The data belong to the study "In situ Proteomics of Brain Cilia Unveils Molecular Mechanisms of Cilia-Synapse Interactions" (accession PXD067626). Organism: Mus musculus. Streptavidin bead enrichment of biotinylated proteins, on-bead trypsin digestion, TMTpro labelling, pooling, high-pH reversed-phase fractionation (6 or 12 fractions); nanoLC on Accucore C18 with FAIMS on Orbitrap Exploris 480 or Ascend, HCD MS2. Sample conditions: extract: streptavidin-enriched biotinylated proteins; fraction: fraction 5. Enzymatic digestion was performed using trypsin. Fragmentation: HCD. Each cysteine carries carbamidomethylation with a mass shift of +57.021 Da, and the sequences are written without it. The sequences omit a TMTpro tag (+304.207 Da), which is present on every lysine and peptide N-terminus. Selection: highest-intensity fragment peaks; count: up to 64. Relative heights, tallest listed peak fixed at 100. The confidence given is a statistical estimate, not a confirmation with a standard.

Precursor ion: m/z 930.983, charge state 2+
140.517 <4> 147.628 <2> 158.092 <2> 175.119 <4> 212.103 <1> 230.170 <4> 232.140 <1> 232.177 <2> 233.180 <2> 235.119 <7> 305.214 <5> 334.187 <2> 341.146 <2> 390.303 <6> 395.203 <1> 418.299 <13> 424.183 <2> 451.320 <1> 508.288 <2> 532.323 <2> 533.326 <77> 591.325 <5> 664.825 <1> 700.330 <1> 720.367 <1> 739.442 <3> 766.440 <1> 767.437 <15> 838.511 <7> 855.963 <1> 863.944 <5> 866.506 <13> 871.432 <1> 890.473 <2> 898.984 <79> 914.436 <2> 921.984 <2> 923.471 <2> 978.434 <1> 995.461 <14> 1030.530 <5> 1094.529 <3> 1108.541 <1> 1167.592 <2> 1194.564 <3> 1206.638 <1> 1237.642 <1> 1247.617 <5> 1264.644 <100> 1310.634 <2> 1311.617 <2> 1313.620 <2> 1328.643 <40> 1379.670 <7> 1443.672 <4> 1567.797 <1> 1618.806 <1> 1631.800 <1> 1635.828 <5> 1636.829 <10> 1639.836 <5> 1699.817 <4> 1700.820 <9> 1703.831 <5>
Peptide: IDPHVPNEM(ox)LYGR
Match confidence: confident, 99%
PTMs: oxidation on M9
Theoretical neutral mass: 1859.9525 Da
Backbone bonds with an ion: 9 of 12
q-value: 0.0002
Neutral mass: 1859.951 Da
Order taken from the database: P3-H4, P6-E8
Peak annotations: 158.092 (y1-NH3) | 175.119 (y1) | 232.140 (y2) | 305.214 (intact tag) | 334.187 (internal PHV) | 341.146 (internal PNE) | 390.303 (a1) | 395.203 (y3) | 418.299 (b1) | 508.288 (y4) | 533.326 (b2) | 591.325 (y5-CH4SO) | 664.825 (y11++) | 720.367 (y6-CH4SO) | 739.442 (a4) | 767.437 (b4) | 838.511 (a5) | 866.506 (b5) | 898.984 (precursor-CH4SO++) | 921.984 (precursor-H2O++) | 978.434 (y8-NH3) | 995.461 (y8) | 1030.530 (y9-CH4SO) | 1094.529 (y9) | 1167.592 (y10-CH4SO) | 1206.638 (b8) | 1264.644 (y11-CH4SO) | 1310.634 (y11-H2O) | 1311.617 (y11-NH3) | 1328.643 (y11) | 1379.670 (y12-CH4SO) | 1443.672 (y12)